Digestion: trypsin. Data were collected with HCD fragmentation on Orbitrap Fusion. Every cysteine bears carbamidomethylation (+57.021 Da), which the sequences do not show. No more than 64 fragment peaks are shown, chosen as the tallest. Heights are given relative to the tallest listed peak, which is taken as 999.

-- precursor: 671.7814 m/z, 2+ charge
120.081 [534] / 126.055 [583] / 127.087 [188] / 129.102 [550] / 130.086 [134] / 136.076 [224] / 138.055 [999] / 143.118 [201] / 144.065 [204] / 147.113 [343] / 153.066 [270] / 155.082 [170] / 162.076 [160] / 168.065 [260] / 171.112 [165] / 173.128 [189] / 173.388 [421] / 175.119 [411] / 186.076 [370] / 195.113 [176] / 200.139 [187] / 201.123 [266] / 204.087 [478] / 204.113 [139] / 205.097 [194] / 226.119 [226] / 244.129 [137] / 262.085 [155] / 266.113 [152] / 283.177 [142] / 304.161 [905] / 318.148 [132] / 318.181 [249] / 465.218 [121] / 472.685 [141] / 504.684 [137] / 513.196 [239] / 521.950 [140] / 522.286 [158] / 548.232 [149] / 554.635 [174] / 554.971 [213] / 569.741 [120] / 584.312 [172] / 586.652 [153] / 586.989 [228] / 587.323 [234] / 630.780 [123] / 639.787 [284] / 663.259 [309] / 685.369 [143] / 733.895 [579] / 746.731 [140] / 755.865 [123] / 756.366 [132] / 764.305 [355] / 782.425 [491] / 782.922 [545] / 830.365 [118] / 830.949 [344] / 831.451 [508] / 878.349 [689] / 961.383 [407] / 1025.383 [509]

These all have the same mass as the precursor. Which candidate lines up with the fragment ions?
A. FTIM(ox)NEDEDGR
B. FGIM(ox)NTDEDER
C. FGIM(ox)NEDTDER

FGIM(ox)NTDEDER, choice B. Matched b and y fragment ions: 1 for A, 12 for B and 10 for C.

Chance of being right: 0.99
Identified fragments:
ion	m/z
y2	304.161
y7	878.349
imm(F)	120.081
y8	1025.383
y1	175.119
y8-CH4SO	961.383
y6	764.305
y5	663.259
parent-CH4SO++	639.787
b3	318.181
y8++	513.196
b2	205.097
y4	548.232
y8-NH3++	504.684
GIM(ox) internal	318.148
b4	465.218
y9++	569.741